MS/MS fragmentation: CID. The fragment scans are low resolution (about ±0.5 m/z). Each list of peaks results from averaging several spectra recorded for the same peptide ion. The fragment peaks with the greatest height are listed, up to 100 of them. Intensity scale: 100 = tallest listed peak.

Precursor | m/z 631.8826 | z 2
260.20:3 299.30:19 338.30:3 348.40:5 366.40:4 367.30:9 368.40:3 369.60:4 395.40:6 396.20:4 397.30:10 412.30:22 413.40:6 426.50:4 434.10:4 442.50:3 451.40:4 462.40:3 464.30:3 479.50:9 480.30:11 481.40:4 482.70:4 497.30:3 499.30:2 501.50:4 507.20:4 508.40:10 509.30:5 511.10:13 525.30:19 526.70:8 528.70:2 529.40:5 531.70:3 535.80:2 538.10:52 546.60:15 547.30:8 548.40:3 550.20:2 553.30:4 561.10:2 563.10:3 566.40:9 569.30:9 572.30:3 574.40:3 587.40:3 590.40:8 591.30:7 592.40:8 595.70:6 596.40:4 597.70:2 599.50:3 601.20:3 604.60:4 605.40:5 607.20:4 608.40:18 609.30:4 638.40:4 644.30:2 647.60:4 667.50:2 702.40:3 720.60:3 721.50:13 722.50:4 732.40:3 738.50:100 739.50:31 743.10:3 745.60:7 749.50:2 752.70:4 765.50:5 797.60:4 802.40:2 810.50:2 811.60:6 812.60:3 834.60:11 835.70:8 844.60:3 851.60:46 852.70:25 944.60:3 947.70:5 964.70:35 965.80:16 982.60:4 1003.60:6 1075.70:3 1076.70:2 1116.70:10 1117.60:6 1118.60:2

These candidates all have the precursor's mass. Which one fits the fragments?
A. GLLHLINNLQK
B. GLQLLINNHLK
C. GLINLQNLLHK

Option: B; peptide: GLQLLINNHLK.

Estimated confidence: 99%
Peak identities: y2 at 260.20, b3 at 299.30, y3 at 397.30, b4 at 412.30, b4 13C at 413.40, b5-NH3 at 508.40, b5-NH3 13C at 509.30, b5 at 525.30, y5-NH3 at 608.40, y5-NH3 13C at 609.30, b6 at 638.40, y6-NH3 at 721.50, y6-NH3 13C at 722.50, y6 at 738.50, y6 13C at 739.50, y7-NH3 at 834.60, y7 at 851.60, y7 13C at 852.70, y8 at 964.70, y8 13C at 965.80, b9 at 1003.60, y9-NH3 at 1075.70, y9-NH3 13C at 1076.70, b10 at 1116.70, b10 13C at 1117.60